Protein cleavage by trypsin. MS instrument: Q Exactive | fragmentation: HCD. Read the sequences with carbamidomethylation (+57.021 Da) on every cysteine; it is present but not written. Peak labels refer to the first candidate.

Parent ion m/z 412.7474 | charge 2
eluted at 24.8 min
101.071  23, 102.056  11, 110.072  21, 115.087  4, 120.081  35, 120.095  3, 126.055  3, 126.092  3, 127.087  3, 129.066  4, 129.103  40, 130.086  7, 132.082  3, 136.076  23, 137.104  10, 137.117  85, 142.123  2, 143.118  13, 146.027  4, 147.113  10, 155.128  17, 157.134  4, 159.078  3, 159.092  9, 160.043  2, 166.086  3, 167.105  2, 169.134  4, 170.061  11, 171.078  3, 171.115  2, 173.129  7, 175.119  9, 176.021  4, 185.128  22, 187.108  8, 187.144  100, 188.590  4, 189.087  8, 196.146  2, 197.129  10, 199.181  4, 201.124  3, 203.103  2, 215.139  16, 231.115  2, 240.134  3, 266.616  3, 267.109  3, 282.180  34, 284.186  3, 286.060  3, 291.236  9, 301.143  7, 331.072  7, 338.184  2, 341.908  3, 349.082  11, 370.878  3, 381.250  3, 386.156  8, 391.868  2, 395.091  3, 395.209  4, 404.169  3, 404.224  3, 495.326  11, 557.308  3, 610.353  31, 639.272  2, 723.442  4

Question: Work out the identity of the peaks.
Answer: [(155.13, "y1"), (291.24, "y2"), (495.33, "y4"), (610.35, "y5"), (723.44, "y6"), (215.14, "b2"), (137.12, "y1-H2O"), (197.13, "b2-H2O"), (187.14, "a2"), (120.08, "F immonium")]

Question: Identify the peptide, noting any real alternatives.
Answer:
1. TLDGFK(+8)K(+8) (prob. 0.99)

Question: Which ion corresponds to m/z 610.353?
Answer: The peak at m/z 610.353 belongs to y5, i.e. the last 5 residues (DGFKK), charge 1+.

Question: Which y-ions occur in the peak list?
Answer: y1, y2, y4, y5 and y6.